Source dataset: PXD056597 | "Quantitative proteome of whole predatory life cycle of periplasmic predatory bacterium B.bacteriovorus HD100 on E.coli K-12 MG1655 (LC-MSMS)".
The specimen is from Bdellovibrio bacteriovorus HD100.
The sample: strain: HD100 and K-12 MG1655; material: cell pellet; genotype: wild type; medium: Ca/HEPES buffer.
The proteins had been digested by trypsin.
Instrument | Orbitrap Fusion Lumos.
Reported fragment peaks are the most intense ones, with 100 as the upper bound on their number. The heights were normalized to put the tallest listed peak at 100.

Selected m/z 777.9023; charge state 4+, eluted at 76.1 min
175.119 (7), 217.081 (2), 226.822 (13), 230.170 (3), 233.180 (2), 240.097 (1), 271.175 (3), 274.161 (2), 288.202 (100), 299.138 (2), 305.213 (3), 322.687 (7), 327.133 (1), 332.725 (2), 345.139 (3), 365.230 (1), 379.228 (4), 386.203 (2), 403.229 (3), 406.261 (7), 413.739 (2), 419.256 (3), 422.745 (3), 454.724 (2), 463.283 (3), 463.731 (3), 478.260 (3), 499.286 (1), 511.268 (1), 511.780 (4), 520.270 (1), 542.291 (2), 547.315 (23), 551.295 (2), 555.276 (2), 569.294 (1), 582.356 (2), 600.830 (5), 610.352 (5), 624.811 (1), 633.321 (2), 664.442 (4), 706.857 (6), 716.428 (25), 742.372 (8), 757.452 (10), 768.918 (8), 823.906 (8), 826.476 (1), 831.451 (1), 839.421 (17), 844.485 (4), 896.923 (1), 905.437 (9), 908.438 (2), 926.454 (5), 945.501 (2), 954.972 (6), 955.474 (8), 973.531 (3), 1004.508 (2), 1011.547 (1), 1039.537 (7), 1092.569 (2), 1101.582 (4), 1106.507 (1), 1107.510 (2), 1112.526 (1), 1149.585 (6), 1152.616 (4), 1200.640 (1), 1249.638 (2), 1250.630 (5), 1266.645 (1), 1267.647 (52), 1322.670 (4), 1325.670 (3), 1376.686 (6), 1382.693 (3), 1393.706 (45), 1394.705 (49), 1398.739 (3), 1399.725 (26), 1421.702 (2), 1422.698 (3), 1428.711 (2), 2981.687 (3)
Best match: [+304.2071]-NQPLSEQVVYYAFQDNEDGK[+304.2071]R
P(correct): 99%
PTMs: a TMTpro tag on the N-terminus and a TMTpro tag on K20
Calculated monoisotopic mass: 3107.5809 Da
Error: -0.3 ppm
Explained intensity: 28%
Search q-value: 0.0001
Species: Bdellovibrio bacteriovorus
Neutral mass: 3107.580 Da
Ion assignments: 1394.71 [y9-H2O], 547.32 [b2], 757.45 [b4], 905.44 [y12 2+], 823.91 [y11 2+], 742.37 [y10 2+], 955.47 [y13 2+ isotope], 175.12 [y1], 706.86 [y9 2+], 954.97 [y13 2+], 1101.58 [b7], 664.44 [y3], 844.49 [b5], 511.78 [y6 2+], 419.26 [b1], 345.14 [SEQ internal], 973.53 [b6], 305.21 [tag ion], 332.73 [y3 2+], 555.28 [PLSEQ internal], 1004.51 [y14 2+], 633.32 [y8 2+], 569.29 [y7 2+], 624.81 [y8-NH3 2+], 896.92 [y12-NH3 2+], 826.48 [b5-H2O]
Likely interfering peptide: [+304.2071]-TGFNDSLLDIR (2+), giving 288.20 [y2], 403.23 [y3], 463.28 [b2], 610.35 [b3], 716.43 [y6], 831.45 [y7], 839.42 [b5], 926.45 [b6], 945.50 [y8], 1039.54 [b7], 1092.57 [y9], 1149.59 [y10], 1152.62 [b8], 1267.65 [b9]